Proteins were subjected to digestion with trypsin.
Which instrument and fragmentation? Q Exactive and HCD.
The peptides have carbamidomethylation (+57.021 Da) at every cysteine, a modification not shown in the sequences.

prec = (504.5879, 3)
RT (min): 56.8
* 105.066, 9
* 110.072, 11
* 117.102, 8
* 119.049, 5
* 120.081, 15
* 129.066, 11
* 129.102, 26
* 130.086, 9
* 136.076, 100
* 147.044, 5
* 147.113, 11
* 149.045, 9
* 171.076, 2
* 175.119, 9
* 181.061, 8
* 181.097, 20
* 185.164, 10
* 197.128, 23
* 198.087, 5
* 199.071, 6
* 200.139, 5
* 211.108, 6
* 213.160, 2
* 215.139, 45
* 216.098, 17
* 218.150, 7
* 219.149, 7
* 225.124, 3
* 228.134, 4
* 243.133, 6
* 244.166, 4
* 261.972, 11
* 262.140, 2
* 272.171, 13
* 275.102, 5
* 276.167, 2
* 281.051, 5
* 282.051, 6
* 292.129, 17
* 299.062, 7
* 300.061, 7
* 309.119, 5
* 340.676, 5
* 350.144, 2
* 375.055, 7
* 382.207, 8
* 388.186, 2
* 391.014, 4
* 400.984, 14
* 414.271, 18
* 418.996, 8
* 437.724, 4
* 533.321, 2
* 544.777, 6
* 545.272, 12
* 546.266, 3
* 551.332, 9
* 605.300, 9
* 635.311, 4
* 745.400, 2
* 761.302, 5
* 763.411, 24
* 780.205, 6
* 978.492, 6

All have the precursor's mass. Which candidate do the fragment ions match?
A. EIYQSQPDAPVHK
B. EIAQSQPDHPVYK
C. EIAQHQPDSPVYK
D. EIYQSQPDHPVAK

Candidate D. Match counts for b and y ions: 8 for A, 3 for B, 3 for C and 10 for D.

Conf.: 0.99
Interpreted peaks:
- immonium H, 110.072
- y1-H2O, 129.102
- y1-NH3, 130.086
- immonium Y, 136.076
- y1, 147.113
- int(PV), 197.128
- int(QS-H2O), 198.087
- y2-H2O, 200.139
- a2, 215.139
- int(QS), 216.098
- y2, 218.150
- b2-H2O, 225.124
- b2, 243.133
- y5^2+, 276.167
- int(YQ), 292.129
- int(PDH), 350.144
- y7^2+, 382.207
- b3-H2O, 388.186
- y4, 414.271
- y8-NH3^2+, 437.724
- y10-H2O^2+, 544.777
- y10-NH3^2+, 545.272
- int(PDHPV), 546.266
- y5, 551.332
- y11^2+, 635.311
- y7-H2O, 745.400
- y7, 763.411
- y9, 978.492